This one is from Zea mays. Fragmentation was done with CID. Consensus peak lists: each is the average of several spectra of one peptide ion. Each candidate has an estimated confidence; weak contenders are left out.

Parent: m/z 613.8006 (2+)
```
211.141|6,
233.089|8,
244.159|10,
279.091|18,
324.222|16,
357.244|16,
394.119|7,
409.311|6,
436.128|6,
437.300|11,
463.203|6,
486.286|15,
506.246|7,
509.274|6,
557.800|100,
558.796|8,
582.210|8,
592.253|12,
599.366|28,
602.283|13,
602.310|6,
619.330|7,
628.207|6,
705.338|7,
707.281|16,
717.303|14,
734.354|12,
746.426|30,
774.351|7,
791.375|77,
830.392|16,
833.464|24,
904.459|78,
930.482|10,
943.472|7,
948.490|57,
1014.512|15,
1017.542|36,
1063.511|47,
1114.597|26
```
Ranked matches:
* YDDSFLELPK, 0.99
PTMs: none; Molecular formula: C57H83N11O19; Monoisotopic mass: 1225.5867 Da; Order not shown by the fragments: P9-K10
Peak labels: [(244.159, "y2"), (279.091, "b2"), (357.244, "y3"), (394.119, "b3"), (486.286, "y4"), (599.366, "y5"), (628.207, "b5"), (746.426, "y6"), (833.464, "y7"), (930.482, "y8-H2O"), (948.490, "y8"), (1063.511, "y9")]